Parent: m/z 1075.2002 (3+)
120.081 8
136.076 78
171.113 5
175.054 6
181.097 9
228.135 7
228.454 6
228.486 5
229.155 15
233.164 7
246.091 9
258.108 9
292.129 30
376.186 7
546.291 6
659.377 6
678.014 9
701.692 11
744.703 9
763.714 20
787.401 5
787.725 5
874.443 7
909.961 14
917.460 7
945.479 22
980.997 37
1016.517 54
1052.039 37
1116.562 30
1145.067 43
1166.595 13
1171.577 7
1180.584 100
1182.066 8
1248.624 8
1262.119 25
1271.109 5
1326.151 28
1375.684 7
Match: FLDVALLQEHSAQHSAAAAAAEGAYQVAACLP (99%)
Elemental formula: C142H219N39O45S
Bond coverage: 16 of 31
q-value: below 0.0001
Protein match: Zinc finger protein 319 (ZNF319, Q9P2F9)
Observed mass: 3222.579 Da
Stretches of unproven order: F1-D3, V4-A5, L7-A16, A28-C30, L31-P32
Identified fragments:
120.081 8 Imm-F
136.076 78 Imm-Y
171.113 5 internal VA
175.054 6 internal AC
181.097 9 ?
228.135 7 internal QV
228.454 6 ?
228.486 5 ?
229.155 15 y2
233.164 7 a2
246.091 9 internal AAC
258.108 9 internal QE
292.129 30 internal YQ
376.186 7 b3
546.291 6 b5
659.377 6 b6
678.014 9 ?
701.692 11 ?
744.703 9 ?
763.714 20 ?
787.401 5 ?
787.725 5 ?
874.443 7 b16++
909.961 14 b17++
917.460 7 ?
945.479 22 b18++
980.997 37 b19++
1016.517 54 b20++
1052.039 37 b21++
1116.562 30 b22++
1145.067 43 b23++
1166.595 13 ?
1171.577 7 b24-H2O++
1180.584 100 b24++
1182.066 8 ?
1248.624 8 ?
1262.119 25 b25++
1271.109 5 ?
1326.151 28 b26++
1375.684 7 b27++

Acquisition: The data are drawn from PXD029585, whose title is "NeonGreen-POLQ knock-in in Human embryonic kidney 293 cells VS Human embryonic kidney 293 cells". Organism: Homo sapiens. Sample conditions: strain: HEK-293T; material: nuclear extract; extract: mNeonGreen-Trap immunoprecipitation. Proteins were subjected to digestion with trypsin. The instrument in this experiment was Orbitrap Exploris 480; ions were fragmented by HCD.